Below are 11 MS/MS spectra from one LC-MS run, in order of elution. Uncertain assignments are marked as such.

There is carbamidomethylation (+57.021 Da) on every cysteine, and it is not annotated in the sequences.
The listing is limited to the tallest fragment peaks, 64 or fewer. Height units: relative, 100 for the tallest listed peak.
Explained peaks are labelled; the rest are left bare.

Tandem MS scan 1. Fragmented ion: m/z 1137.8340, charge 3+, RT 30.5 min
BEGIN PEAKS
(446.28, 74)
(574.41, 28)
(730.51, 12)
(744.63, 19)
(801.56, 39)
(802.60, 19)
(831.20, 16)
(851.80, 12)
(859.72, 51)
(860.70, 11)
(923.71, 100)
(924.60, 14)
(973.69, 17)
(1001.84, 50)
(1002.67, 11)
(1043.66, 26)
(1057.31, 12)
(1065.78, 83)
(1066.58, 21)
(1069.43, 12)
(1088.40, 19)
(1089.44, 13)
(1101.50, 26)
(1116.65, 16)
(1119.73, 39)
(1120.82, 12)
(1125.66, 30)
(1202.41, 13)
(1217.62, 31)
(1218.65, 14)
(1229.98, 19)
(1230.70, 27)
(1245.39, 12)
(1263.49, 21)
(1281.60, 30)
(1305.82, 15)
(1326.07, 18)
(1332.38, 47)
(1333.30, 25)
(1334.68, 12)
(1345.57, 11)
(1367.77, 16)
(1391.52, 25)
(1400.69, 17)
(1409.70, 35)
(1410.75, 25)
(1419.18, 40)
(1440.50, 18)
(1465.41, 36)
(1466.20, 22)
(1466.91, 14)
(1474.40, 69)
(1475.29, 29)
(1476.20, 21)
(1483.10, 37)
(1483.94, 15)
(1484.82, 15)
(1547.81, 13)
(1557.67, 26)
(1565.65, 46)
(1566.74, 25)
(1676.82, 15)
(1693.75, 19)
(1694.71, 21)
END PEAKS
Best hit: not identified

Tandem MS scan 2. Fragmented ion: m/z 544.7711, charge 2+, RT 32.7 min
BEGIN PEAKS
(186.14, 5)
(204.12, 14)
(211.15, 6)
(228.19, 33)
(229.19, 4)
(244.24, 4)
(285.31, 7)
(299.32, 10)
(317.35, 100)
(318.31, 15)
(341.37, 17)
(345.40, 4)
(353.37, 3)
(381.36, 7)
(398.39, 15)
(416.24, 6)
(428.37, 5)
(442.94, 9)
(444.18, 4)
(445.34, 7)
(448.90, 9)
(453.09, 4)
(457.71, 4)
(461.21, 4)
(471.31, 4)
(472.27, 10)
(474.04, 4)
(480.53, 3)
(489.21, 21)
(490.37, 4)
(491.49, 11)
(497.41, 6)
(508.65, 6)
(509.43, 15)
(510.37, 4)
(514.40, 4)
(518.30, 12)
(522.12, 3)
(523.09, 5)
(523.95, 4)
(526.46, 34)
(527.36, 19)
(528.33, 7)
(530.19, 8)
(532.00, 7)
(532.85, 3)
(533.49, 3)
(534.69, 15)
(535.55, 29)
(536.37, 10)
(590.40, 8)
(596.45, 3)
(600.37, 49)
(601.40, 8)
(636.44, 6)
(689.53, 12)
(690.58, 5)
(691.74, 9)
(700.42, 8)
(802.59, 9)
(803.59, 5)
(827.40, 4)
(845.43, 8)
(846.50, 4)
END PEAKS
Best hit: none found

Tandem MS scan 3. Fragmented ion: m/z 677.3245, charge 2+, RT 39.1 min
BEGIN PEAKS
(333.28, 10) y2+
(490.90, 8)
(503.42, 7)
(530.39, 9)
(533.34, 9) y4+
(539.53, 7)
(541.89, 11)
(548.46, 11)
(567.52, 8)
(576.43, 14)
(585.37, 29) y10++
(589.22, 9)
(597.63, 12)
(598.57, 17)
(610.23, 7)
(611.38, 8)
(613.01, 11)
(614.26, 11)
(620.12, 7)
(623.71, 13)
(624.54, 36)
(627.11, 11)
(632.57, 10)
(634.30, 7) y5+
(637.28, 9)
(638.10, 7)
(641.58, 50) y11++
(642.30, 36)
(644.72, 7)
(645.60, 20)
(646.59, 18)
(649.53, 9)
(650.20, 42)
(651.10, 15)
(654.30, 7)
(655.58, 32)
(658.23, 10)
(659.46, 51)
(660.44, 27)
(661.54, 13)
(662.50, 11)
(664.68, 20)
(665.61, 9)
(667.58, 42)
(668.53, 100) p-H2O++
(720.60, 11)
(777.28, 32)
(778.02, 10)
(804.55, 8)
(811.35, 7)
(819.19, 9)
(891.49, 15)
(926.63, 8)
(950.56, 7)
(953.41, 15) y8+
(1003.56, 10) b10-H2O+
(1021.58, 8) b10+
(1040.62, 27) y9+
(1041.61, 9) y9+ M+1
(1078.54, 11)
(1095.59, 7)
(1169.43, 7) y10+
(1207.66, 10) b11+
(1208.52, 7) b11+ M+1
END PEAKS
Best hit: ALESGDM(ox)TTVWK
How sure: 75%
Next best: something else (prob. 25%)

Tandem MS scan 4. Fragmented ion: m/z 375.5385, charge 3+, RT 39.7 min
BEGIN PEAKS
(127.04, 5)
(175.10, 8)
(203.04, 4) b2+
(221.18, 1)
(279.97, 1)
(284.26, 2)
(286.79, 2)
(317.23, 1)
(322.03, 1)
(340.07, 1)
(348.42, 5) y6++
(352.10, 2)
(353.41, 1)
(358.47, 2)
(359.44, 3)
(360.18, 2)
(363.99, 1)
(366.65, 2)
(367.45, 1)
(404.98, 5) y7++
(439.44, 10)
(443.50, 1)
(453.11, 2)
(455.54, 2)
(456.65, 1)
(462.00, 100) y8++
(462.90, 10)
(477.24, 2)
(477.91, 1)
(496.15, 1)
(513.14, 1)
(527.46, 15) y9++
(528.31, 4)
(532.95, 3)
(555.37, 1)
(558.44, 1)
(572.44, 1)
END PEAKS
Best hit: AMNLHVGNLR
How sure: 90%

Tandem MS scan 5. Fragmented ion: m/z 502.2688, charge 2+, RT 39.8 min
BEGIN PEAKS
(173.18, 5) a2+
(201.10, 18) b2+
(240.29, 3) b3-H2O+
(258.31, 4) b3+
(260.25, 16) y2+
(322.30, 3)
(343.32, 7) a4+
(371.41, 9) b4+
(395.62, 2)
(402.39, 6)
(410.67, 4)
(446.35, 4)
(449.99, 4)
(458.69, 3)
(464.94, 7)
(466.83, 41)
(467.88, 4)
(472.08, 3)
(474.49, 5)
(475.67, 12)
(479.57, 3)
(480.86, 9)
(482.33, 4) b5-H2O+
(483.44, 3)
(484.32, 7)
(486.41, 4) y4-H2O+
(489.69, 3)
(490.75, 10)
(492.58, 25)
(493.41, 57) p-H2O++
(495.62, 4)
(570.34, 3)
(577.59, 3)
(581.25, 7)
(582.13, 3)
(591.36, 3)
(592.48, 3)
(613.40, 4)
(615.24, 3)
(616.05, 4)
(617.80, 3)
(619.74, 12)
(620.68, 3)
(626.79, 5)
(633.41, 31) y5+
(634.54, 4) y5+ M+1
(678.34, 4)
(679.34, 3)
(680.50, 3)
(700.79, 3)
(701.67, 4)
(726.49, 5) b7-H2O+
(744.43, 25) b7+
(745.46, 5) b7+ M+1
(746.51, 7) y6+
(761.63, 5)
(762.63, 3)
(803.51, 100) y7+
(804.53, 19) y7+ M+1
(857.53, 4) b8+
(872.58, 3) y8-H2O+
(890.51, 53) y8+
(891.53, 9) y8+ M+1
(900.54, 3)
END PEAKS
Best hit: ISGLEEDLK
How sure: 90%

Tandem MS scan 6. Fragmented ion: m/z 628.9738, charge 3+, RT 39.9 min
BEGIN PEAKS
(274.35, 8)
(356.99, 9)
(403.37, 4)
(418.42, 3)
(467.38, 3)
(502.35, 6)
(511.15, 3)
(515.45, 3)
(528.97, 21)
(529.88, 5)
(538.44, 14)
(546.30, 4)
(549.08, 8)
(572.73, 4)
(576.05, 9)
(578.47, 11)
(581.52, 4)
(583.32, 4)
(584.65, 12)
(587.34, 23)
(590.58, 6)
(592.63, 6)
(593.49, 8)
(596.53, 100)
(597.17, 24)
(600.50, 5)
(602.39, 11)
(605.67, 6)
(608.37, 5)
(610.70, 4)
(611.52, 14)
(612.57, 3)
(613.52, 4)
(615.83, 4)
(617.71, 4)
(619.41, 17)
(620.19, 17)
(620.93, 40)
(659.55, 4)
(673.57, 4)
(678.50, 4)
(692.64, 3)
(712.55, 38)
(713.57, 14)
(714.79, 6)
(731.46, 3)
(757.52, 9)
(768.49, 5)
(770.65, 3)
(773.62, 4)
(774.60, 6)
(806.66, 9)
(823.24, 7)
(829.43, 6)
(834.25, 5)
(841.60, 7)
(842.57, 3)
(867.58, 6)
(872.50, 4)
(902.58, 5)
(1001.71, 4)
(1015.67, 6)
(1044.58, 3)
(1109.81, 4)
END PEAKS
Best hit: no reliable match

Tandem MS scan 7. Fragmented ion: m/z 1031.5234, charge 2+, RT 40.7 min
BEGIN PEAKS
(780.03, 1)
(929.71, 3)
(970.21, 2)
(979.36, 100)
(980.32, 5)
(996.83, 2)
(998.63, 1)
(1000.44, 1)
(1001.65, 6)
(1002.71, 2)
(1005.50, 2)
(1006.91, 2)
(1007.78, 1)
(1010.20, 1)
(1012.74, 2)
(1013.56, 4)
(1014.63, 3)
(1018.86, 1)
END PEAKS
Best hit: unidentified

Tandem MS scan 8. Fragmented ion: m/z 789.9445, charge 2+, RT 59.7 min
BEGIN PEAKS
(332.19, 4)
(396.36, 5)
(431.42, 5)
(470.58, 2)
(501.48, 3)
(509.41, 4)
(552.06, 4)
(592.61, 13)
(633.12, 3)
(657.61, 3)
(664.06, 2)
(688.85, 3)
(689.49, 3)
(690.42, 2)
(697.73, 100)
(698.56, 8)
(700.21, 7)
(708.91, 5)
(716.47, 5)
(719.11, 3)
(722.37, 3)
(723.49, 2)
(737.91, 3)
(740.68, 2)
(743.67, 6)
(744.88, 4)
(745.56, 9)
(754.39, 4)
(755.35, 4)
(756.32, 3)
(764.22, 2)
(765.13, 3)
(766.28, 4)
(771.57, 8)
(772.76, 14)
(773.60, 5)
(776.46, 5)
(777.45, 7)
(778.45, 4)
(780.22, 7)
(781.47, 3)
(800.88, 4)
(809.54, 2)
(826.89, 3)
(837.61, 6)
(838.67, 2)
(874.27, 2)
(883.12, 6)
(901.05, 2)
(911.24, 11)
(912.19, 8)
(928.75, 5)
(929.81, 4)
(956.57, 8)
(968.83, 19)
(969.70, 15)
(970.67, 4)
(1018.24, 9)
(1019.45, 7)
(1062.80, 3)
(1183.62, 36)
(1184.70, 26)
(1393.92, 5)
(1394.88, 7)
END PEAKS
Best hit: no confident match

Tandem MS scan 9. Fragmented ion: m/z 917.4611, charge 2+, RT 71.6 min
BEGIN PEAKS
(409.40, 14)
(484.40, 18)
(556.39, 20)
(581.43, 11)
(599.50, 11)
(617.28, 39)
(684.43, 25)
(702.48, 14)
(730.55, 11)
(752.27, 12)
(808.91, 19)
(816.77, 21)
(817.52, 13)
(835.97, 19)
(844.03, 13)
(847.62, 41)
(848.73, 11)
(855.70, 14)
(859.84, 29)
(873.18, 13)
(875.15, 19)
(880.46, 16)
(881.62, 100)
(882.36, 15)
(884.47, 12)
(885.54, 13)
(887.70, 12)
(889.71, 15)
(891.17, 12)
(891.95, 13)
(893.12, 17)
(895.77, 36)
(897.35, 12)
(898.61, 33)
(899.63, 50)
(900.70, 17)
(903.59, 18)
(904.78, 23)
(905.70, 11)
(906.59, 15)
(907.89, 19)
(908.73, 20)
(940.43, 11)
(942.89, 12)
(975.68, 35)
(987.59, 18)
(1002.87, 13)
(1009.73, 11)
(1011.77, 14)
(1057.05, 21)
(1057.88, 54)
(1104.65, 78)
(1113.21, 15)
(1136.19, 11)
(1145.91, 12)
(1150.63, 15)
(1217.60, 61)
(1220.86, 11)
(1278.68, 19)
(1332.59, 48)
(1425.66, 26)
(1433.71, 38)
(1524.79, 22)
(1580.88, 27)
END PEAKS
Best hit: none found

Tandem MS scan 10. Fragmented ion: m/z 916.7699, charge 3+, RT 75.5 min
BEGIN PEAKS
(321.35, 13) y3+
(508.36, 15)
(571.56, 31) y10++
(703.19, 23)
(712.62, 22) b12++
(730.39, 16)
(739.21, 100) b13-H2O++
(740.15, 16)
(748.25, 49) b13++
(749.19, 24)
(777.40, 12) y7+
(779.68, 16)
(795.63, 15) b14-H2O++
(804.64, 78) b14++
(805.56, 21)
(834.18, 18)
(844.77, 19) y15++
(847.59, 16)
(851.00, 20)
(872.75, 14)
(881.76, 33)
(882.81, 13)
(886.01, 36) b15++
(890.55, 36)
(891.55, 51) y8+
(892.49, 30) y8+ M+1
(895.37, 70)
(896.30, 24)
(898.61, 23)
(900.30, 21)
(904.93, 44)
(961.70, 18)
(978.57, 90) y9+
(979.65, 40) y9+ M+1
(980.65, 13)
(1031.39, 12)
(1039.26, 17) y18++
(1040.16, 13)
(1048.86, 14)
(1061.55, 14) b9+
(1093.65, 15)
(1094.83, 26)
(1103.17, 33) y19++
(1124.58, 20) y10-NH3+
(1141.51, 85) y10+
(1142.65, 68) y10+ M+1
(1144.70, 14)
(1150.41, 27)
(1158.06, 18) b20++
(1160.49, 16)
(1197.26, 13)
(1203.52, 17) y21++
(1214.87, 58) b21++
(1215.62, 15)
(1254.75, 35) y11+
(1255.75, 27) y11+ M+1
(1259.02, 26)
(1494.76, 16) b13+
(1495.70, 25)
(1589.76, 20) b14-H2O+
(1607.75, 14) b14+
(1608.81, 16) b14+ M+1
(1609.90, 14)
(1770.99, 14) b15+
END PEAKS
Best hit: ETISLQMEEFNTAIYSNDDLLSSK
How sure: 90%

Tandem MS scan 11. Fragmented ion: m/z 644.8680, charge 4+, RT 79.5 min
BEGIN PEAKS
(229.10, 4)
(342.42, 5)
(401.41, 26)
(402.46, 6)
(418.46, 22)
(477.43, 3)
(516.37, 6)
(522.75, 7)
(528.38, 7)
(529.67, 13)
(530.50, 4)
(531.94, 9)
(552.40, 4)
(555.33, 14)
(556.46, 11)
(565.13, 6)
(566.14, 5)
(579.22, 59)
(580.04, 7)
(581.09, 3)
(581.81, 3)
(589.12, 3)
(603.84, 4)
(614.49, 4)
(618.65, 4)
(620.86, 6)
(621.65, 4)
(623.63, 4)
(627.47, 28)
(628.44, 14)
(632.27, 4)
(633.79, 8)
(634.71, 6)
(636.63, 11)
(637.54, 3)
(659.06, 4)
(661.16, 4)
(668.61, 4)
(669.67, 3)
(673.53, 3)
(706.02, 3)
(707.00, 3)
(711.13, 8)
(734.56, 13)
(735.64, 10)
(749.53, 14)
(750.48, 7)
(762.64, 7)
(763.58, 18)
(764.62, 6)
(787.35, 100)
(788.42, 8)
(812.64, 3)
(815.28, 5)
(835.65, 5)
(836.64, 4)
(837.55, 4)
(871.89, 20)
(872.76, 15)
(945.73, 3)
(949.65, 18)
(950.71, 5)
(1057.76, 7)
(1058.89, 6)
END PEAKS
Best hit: none found

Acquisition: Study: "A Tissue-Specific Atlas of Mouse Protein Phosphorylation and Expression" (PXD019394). The sample comes from Mus musculus. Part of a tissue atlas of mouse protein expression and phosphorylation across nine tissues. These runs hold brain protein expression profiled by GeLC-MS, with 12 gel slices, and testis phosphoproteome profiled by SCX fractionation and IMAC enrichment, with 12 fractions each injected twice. Tissue protein extracts separated by SDS-PAGE (65 µg), gel slices digested in-gel with trypsin; phosphopeptides enriched by SCX fractionation and IMAC; LC-MS/MS on LTQ-Velos-Orbitrap. Sample details: run type: fraction series; material: brain; extract: whole proteome, in-gel tryptic digest; fraction: 3. The peptides come from proteins digested with trypsin. The method of fragmentation was CID. The fragment scans are low resolution (about ±0.5 m/z).